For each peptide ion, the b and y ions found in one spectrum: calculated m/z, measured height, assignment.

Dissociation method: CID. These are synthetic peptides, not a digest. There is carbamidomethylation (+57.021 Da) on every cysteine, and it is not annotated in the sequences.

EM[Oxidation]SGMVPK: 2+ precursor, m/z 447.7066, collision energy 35
peak 244.166 100 [y2]
peak 343.234 63 [y3]
peak 618.328 25 [y6]
peak 651.248 25 [b6]
peak 531.296 12 [y5]
peak 421.139 11 [b4]
peak 147.113 9 [y1]
peak 748.300 7 [b7]
peak 277.085 6 [b2]
peak 474.274 3 [y4]
peak 383.185 3 [y7^2+]
peak 364.117 1 [b3]
peak 765.363 1 [y7]
peak 552.179 1 [b5]
peak 266.152 1 [y5^2+]

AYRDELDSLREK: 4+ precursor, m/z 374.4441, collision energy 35
peak 475.244 100 [y11^3+]
peak 475.714 100 [b8^2+]
peak 420.890 69 [y10^3+]
peak 316.690 28 [y5^2+]
peak 430.745 26 [y7^2+]
peak 253.622 9 [b4^2+]
peak 495.267 6 [y8^2+]
peak 318.143 6 [b5^2+]
peak 432.198 5 [b7^2+]
peak 432.257 5 [y3]
peak 635.278 4 [b5]
peak 287.499 3 [y7^3+]
peak 235.108 3 [b2]
peak 273.174 2 [y4^2+]
peak 147.113 2 [y1]
peak 545.341 2 [y4]
peak 391.209 2 [b3]
peak 450.221 1 [b11^3+]
peak 506.236 1 [b4]
peak 632.373 1 [y5]
peak 552.780 1 [y9^2+]
peak 196.108 1 [b3^2+]
peak 249.805 1 [y6^3+]
peak 276.155 1 [y2]
peak 748.362 1 [b6]
peak 747.400 1 [y6]
peak 368.856 1 [y9^3+]
peak 407.207 1 [b10^3+]
peak 211.462 1 [y5^3+]
peak 532.256 1 [b9^2+]
peak 610.307 1 [b10^2+]
peak 182.452 1 [y4^3+]
peak 950.421 1 [b8]
peak 860.484 1 [y7]

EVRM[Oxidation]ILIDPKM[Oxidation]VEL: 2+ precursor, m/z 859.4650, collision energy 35
peak 986.534 100 [b8]
peak 732.396 85 [y6]
peak 871.507 11 [b7]
peak 794.944 8 [y13^2+]
peak 793.918 8 [b13^2+]
peak 729.396 5 [b12^2+]
peak 758.423 4 [b6]
peak 1211.682 4 [b10]
peak 679.862 3 [b11^2+]
peak 847.423 3 [y7]
peak 645.339 2 [b5]
peak 537.299 2 [y9^2+]
peak 507.248 2 [y4]
peak 1073.591 1 [y9]
peak 960.507 1 [y8]
peak 745.409 1 [y12^2+]
peak 635.343 1 [y5]
peak 385.219 1 [b3]
peak 532.255 1 [b4]
peak 1186.675 1 [y10]
peak 542.297 1 [b9^2+]
peak 1083.587 1 [b9]
peak 1333.711 1 [y11]
peak 1358.717 1 [b11]
peak 424.215 1 [y7^2+]
peak 667.359 1 [y11^2+]
peak 360.213 1 [y3]
peak 1489.812 1 [y12]
peak 1457.786 1 [b12]
peak 1588.880 1 [y13]

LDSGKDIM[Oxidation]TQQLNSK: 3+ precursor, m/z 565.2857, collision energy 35
peak 733.369 100 [y13^2+]
peak 553.263 99 [b10^2+]
peak 790.883 25 [y14^2+]
peak 229.118 12 [b2]
peak 589.330 10 [y5]
peak 818.437 8 [y7]
peak 689.853 7 [y12^2+]
peak 483.240 7 [y8^2+]
peak 461.272 5 [y4]
peak 673.835 4 [b12^2+]
peak 348.188 4 [y3]
peak 617.293 4 [b11^2+]
peak 438.710 4 [b8^2+]
peak 539.782 4 [y9^2+]
peak 409.722 3 [y7^2+]
peak 717.389 3 [y6]
peak 774.372 3 [b14^2+]
peak 489.234 2 [b9^2+]
peak 876.413 2 [b8]
peak 661.343 2 [y11^2+]
peak 730.856 2 [b13^2+]
peak 501.267 2 [b5]
peak 616.294 1 [b6]
peak 234.145 1 [y2]
peak 316.150 1 [b3]
peak 729.378 1 [b7]
peak 977.461 1 [b9]
peak 359.198 1 [y6^2+]
peak 597.295 1 [y10^2+]
peak 251.137 1 [b5^2+]
peak 1105.519 1 [b10]
peak 373.172 1 [b4]
peak 295.169 1 [y5^2+]
peak 965.472 1 [y8]
peak 1193.583 1 [y10]

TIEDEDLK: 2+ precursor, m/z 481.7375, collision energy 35
peak 748.336 100 [y6]
peak 215.139 23 [b2]
peak 619.293 8 [y5]
peak 703.278 6 [b6]
peak 260.197 5 [y2]
peak 344.182 2 [b3]
peak 431.214 2 [y7^2+]
peak 504.266 1 [y4]
peak 459.209 1 [b4]
peak 375.224 1 [y3]
peak 816.362 1 [b7]
peak 861.420 1 [y7]
peak 147.113 1 [y1]
peak 588.251 1 [b5]
peak 374.672 1 [y6^2+]
peak 310.150 1 [y5^2+]

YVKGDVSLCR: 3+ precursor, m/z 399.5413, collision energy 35
peak 335.150 100 [y2]
peak 448.234 100 [y3]
peak 448.255 100 [b4]
peak 317.671 99 [y5^2+]
peak 535.266 74 [y4]
peak 268.136 69 [y4^2+]
peak 375.184 55 [y6^2+]
peak 375.195 55 [b7^2+]
peak 662.351 47 [b6]
peak 467.742 40 [y8^2+]
peak 517.277 25 [y9^2+]
peak 331.679 25 [b6^2+]
peak 563.282 21 [b5]
peak 749.361 17 [y6]
peak 749.383 17 [b7]
peak 224.620 17 [y3^2+]
peak 224.631 17 [b4^2+]
peak 263.139 15 [b2]
peak 282.145 11 [b5^2+]
peak 431.737 10 [b8^2+]
peak 391.234 4 [b3]
peak 175.119 3 [y1]
peak 634.334 3 [y5]
peak 511.752 2 [b9^2+]
peak 862.467 1 [b8]
peak 168.078 1 [y2^2+]
peak 806.383 1 [y7]
peak 196.121 1 [b3^2+]

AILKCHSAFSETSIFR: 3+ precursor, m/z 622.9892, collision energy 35
peak 841.920 100 [y14^2+]
peak 839.426 53 [y7]
peak 986.494 35 [y8]
peak 514.771 24 [b9^2+]
peak 752.394 23 [y6]
peak 522.303 22 [y4]
peak 586.338 20 [b5]
peak 785.378 20 [y13^2+]
peak 405.718 18 [b7^2+]
peak 441.237 18 [b8^2+]
peak 558.287 17 [b10^2+]
peak 1057.531 11 [y9]
peak 721.330 11 [y12^2+]
peak 723.397 11 [b6]
peak 435.271 8 [y3]
peak 362.202 8 [b6^2+]
peak 529.269 7 [y9^2+]
peak 673.332 6 [b12^2+]
peak 846.924 6 [b15^2+]
peak 298.213 6 [b3]
peak 572.785 6 [y10^2+]
peak 810.429 5 [b7]
peak 1144.563 5 [y10]
peak 322.187 5 [y2]
peak 185.128 5 [b2]
peak 881.466 5 [b8]
peak 716.848 4 [b13^2+]
peak 426.307 4 [b4]
peak 641.315 3 [y11^2+]
peak 1028.535 3 [b9]
peak 898.462 3 [y15^2+]
peak 773.390 3 [b14^2+]
peak 1115.567 2 [b10]
peak 623.351 2 [y5]
peak 312.179 2 [y5^2+]
peak 420.217 1 [y7^2+]
peak 1281.622 1 [y11]
peak 218.139 1 [y3^2+]
peak 1441.653 1 [y12]
peak 175.119 1 [y1]
peak 1244.609 1 [b11]
peak 1345.657 1 [b12]

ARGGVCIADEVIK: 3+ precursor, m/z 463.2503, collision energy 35
peak 357.689 100 [b7^2+]
peak 674.372 92 [y6]
peak 393.208 62 [b8^2+]
peak 301.147 57 [b6^2+]
peak 603.335 47 [y5]
peak 621.319 43 [b12^2+]
peak 601.287 34 [b6]
peak 787.456 33 [y7]
peak 394.232 23 [y7^2+]
peak 564.777 19 [b11^2+]
peak 337.690 16 [y6^2+]
peak 441.257 15 [b5]
peak 474.247 11 [y8^2+]
peak 714.372 9 [b7]
peak 450.721 8 [b9^2+]
peak 147.113 5 [y1]
peak 260.197 4 [y2]
peak 488.308 4 [y4]
peak 302.171 3 [y5^2+]
peak 580.803 2 [y11^2+]
peak 515.243 2 [b10^2+]
peak 359.265 2 [y3]
peak 658.853 1 [y12^2+]
peak 1128.547 1 [b11]
peak 228.146 1 [b2]
peak 552.292 1 [y10^2+]
peak 285.167 1 [b3]
peak 221.132 1 [b5^2+]
peak 342.188 1 [b4]
peak 947.487 1 [y8]
peak 1029.478 1 [b10]
peak 900.436 1 [b9]

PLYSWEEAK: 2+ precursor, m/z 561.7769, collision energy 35
peak 912.410 100 [y7]
peak 749.346 29 [y6]
peak 211.144 16 [b2]
peak 1025.494 10 [y8]
peak 905.404 10 [b7]
peak 662.314 9 [y5]
peak 374.207 7 [b3]
peak 218.150 5 [y2]
peak 476.235 5 [y4]
peak 461.239 4 [b4]
peak 776.361 3 [b6]
peak 976.441 3 [b8]
peak 513.251 2 [y8^2+]
peak 347.193 2 [y3]
peak 647.319 2 [b5]
peak 456.709 2 [y7^2+]
peak 375.177 1 [y6^2+]